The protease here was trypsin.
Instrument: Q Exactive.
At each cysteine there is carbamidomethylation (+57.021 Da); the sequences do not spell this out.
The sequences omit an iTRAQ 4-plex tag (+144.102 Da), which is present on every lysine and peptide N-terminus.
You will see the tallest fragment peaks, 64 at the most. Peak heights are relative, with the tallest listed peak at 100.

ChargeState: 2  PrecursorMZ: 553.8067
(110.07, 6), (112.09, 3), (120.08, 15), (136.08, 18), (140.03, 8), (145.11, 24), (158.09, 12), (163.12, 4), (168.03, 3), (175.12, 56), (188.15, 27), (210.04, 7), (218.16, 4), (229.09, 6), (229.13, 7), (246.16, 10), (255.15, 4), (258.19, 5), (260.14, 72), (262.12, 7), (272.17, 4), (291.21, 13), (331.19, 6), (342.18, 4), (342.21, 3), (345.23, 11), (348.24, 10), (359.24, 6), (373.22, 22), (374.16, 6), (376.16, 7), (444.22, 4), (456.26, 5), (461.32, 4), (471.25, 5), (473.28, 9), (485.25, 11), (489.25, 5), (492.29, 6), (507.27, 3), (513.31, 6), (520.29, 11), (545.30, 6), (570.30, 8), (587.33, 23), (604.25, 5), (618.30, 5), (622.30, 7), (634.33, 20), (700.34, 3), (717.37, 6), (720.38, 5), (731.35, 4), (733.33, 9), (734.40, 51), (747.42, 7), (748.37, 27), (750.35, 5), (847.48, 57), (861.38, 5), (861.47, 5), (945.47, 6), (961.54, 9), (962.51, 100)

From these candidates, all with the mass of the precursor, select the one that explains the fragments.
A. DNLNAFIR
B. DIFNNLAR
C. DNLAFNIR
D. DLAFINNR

B. Matched fragment ions of the b and y series: 3 for A, 12 for B, 3 for C and 5 for D.

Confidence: secure, 99%
Annotated peaks: 175.12 -> y1, 246.16 -> y2, 359.24 -> y3, 473.28 -> y4, 587.33 -> y5, 734.40 -> y6, 847.48 -> y7, 260.14 -> b1, 373.22 -> b2, 520.29 -> b3, 634.33 -> b4, 748.37 -> b5, 158.09 -> y1-NH3, 229.13 -> y2-NH3, 342.21 -> y3-NH3, 456.26 -> y4-NH3, 570.30 -> y5-NH3, 717.37 -> y6-NH3, 731.35 -> b5-NH3, 345.23 -> a2, 492.29 -> a3, 720.38 -> a5, 545.30 -> parent-NH3++, 229.09 -> int(NN), 262.12 -> int(FN), 342.18 -> int(NNL), 376.16 -> int(FNN), 489.25 -> int(IFNN), 112.09 -> R-NH3 immonium, 120.08 -> F immonium, 145.11 -> whole tag